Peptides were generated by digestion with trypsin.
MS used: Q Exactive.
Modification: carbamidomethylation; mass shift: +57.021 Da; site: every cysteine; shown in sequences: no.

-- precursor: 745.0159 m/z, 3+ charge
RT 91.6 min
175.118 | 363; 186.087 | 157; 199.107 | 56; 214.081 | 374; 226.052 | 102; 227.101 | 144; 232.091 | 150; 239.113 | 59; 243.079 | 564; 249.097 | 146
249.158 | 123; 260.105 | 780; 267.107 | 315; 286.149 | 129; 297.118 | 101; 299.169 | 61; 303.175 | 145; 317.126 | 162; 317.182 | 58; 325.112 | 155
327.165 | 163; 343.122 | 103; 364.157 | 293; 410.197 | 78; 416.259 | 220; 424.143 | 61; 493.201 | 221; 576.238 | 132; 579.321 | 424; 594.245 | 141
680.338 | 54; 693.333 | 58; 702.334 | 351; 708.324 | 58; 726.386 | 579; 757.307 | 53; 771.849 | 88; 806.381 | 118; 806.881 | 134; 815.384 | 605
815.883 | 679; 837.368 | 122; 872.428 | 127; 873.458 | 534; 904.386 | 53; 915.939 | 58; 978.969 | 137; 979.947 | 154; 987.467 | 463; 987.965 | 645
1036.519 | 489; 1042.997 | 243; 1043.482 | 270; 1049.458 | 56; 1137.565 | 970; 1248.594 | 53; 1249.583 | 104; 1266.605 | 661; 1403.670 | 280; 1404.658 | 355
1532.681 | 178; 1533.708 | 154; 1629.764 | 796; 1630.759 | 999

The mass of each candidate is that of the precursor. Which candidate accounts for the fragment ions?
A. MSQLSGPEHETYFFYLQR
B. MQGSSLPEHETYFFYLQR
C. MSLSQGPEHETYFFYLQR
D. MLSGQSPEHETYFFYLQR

Choice B (MQGSSLPEHETYFFYLQR).

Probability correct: 0.99
Ion assignments:
  175.118 y1
  186.087 internal QG
  199.107 internal PE-CO
  214.081 internal GSS-H2O
  227.101 internal PE
  232.091 internal GSS
  239.113 internal EH-CO
  243.079 b2-NH3
  249.097 internal EH-H2O
  260.105 b2
  267.107 internal EH
  286.149 y2-NH3
  303.175 y2
  317.126 b3
  364.157 internal PEH
  416.259 y3
  493.201 internal PEHE
  579.321 y4
  594.245 internal PEHET
  693.333 y10-H2O^2
  702.334 y10^2
  726.386 y5
  757.307 internal PEHETY
  806.381 y12-H2O^2
  806.881 y12-H2O^2 13C
  815.384 y12^2
  815.883 y12^2 13C
  873.458 y6
  987.467 y16^2
  987.965 y16^2 13C
  1036.519 y7
  1137.565 y8
  1248.594 y9-H2O
  1249.583 y9-NH3
  1266.605 y9
  1403.670 y10
  1629.764 y12
  1630.759 y12 13C